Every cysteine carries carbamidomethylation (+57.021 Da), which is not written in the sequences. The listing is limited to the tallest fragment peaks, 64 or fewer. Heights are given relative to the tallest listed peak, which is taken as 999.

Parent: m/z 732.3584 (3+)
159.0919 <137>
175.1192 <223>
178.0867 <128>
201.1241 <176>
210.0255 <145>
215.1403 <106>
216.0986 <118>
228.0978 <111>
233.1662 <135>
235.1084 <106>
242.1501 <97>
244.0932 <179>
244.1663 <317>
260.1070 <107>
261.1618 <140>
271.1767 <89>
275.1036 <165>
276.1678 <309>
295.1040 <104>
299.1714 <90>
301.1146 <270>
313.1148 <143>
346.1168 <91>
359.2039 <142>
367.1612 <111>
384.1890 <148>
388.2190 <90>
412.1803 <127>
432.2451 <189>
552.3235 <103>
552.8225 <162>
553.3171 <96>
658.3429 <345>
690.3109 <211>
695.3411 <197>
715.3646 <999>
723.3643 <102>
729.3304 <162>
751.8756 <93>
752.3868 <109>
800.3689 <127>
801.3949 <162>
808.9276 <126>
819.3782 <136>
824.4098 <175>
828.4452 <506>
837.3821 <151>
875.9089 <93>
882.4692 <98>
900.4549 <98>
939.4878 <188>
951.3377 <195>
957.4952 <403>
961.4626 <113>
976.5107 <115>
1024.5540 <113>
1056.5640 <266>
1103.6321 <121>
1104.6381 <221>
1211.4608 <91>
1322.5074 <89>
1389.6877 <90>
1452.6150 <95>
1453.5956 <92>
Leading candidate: DQGIEFFSSQVELGPEGVEK
Reliability: 99%
Close rivals: none close
Modified residues: none; Chemical formula: C97H147N23O35; Precursor mass error: +4.7 ppm; Matched intensity: 38%; Cleavages seen: 10 of 19; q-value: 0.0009; Source protein: Malate dehydrogenase (FUG_LOCUS477691, A0A2H3HBP4); Position in protein: 278-297; Taxon: Gibberella zeae; Neutral mass: 2194.053 Da; Order not fixed by the main ion series: D1-Q2, I4-F6, S8-Q10, P15-E16, G17-K20
Peak annotations: 715.3646 y(7), 828.4452 y(8), 957.4952 y(9), 658.3429 y(6), 301.1146 b(3), 1056.5640 y(10), 690.3109 b(6), 432.2451 y(4), 939.4878 y(9)-18, 244.0932 b(2), 837.3821 b(7), 819.3782 b(7)-18, 216.0986 a(2), 299.1714 internal QGI

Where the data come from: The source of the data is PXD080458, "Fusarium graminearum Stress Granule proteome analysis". The sample was taken from Fusarium graminearum. Cleaved with trypsin. For these measurements the instrument was Q Exactive.